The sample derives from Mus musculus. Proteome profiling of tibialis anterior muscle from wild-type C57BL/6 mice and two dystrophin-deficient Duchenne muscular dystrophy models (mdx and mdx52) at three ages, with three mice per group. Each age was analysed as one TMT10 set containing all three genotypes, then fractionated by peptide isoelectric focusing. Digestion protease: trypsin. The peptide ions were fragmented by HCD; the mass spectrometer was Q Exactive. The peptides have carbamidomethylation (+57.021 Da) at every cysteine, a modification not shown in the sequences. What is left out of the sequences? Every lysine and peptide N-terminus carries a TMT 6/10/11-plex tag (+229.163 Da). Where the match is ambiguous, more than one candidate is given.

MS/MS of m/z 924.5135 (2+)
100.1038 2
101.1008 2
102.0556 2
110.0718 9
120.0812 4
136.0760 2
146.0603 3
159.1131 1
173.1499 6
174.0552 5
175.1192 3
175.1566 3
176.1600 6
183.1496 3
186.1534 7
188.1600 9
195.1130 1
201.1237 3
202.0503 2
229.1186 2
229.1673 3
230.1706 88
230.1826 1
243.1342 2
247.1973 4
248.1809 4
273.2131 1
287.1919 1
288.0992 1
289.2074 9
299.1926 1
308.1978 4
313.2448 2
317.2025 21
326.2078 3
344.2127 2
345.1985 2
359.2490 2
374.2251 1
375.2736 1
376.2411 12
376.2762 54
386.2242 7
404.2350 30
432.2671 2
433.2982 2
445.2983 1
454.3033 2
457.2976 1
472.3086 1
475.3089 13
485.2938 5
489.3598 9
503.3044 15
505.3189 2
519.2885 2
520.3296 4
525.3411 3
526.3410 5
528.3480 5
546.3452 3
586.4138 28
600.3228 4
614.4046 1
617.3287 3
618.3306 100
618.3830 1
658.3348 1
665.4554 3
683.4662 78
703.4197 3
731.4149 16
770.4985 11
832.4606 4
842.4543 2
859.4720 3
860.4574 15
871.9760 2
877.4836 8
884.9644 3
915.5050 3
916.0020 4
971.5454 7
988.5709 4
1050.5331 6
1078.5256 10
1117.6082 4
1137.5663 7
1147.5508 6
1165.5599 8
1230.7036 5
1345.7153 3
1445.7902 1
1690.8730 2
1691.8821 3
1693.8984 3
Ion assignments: {"102.06": "imm E", "195.11": "internal PP", "201.12": "internal DL-28", "229.12": "internal DL", "230.17": "intact tag", "243.13": "internal LE", "289.21": "a1", "308.20": "internal PPL", "317.20": "b1", "359.25": "y1-17", "376.24": "a2", "376.28": "y1", "386.22": "b2-18", "404.24": "b2", "475.31": "a3", "485.29": "b3-18", "489.36": "y2", "503.30": "b3", "586.41": "y3", "600.32": "b4-18", "618.33": "b4", "665.46": "y4-18", "683.47": "y4", "703.42": "a5", "731.41": "b5", "770.50": "y5", "832.46": "a6", "842.45": "b6-18", "860.46": "b6", "915.51": "precursor-18(2+)", "916.00": "precursor-17(2+)", "971.55": "y6-17", "988.57": "y6", "1050.53": "a7", "1078.53": "b7", "1117.61": "y7", "1137.57": "a8", "1147.55": "b8-18", "1165.56": "b8", "1230.70": "y8", "1345.72": "y9"}
Candidate: SSVDLEW(+31.99)SPPLK
Chance of being right: 90%
Competing matches: -
Mods: dioxidation on W7; Formula: C78[13C]8H136N16[15N]2O26; Backbone bonds with an ion: 11 of 11; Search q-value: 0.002; Protein match: Titin (Ttn, A2ASS6); Species: Mus musculus; Observed mass: 1847.012 Da; Stretches of unproven order: none